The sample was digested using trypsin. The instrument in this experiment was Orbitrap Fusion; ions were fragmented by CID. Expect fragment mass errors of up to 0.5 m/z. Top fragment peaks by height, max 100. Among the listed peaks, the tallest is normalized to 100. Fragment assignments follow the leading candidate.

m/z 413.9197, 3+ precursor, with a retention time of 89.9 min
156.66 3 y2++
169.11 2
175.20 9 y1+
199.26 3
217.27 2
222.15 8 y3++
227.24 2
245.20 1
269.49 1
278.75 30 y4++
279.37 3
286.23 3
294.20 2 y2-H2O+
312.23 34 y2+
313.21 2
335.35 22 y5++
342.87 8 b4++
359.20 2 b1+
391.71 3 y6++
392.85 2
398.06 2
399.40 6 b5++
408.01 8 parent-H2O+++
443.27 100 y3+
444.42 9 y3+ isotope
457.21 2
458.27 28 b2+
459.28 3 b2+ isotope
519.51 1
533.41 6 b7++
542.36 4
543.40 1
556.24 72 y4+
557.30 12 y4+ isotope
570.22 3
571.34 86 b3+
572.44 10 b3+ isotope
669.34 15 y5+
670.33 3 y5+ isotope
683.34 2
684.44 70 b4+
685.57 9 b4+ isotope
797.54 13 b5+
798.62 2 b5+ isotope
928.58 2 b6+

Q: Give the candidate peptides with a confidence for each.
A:
#1 [TMT6plex]-EVLLLMHR (very high, 99%)

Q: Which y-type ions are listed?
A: y1, y2, y3, y4, y5 and y6.

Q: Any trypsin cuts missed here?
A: There are none.

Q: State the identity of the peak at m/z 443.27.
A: Peak at m/z 443.27, assigned y3+: the last 3 residues (MHR), charge 1+.